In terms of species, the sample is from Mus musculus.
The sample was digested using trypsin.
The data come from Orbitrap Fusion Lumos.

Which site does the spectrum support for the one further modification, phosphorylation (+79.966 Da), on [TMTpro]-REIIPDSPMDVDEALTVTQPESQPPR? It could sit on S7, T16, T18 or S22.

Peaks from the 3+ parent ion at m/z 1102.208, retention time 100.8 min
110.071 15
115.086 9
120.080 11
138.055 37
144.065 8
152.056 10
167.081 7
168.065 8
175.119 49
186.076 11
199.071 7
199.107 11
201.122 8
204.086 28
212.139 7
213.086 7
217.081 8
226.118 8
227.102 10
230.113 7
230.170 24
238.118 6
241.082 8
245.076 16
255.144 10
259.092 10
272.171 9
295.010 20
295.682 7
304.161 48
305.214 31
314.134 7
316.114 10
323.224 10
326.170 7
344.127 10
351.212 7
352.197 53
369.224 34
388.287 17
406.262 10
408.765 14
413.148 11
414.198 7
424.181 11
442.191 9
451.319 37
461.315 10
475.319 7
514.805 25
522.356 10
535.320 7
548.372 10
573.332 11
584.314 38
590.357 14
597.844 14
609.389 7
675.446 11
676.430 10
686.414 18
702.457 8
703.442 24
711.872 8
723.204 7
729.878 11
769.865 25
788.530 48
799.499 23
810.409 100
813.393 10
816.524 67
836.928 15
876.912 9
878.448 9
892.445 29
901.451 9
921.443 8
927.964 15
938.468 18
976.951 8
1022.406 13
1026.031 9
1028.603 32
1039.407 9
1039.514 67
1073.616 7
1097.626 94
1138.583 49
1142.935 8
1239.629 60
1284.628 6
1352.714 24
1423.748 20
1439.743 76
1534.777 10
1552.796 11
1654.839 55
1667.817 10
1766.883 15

Ion(s) b10++ at 769.865, y11 at 1239.629 and y12 at 1352.714: match for S7, no match for T16. The fragment evidence, y9 at 1039.514, y10 at 1138.583 and y11 at 1239.629, agrees with S7 but not with T18. Modification at S7 explains y7 at 810.409, y9 at 1039.514 and y11 at 1239.629; modification at S22 does not. Result: site S7, [TMTpro]-REIIPDS[Phospho]PMDVDEALTVTQPESQPPR.

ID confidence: 99%
Interpreted peaks:
m/z 175.119: y1
m/z 199.071: int(ES-H2O)
m/z 199.107: int(PE-CO)
m/z 201.122: int(TV)
m/z 213.086: int(PD)
m/z 217.081: int(ES)
m/z 226.118: int(QP)
m/z 227.102: int(PE)
m/z 230.113: int(TQ)
m/z 245.076: int(DE)
m/z 255.144: y2-NH3
m/z 272.171: y2
m/z 295.682: b2++
m/z 305.214: tag ion
m/z 314.134: int(PES)
m/z 316.114: int(DEA)
m/z 326.170: int(IPD)
m/z 344.127: int(PMD)
m/z 351.212: y3-H2O
m/z 352.197: y3-NH3
m/z 369.224: y3
m/z 408.765: b4++
m/z 442.191: int(QPES)
m/z 461.315: b1
m/z 514.805: b6++
m/z 573.332: b2-NH3
m/z 584.314: y5
m/z 590.357: b2
m/z 597.844: b8-H3PO4++
m/z 675.446: a3
m/z 686.414: b3-NH3
m/z 703.442: b3
m/z 723.204: int(PDS[Phospho]PMD)
m/z 769.865: b10++
m/z 788.530: a4
m/z 799.499: b4-NH3
m/z 810.409: y7
m/z 816.524: b4
m/z 876.912: b12++
m/z 892.445: b13-H3PO4++
m/z 921.443: y8-NH3
m/z 927.964: b14-H3PO4++
m/z 938.468: y8
m/z 976.951: b14++
m/z 1028.603: b6
m/z 1039.514: y9
m/z 1097.626: b7-H3PO4
m/z 1138.583: y10
m/z 1239.629: y11
m/z 1352.714: y12
m/z 1423.748: y13
m/z 1534.777: y14-H2O
m/z 1552.796: y14
m/z 1654.839: b12-H3PO4
m/z 1667.817: y15
m/z 1766.883: y16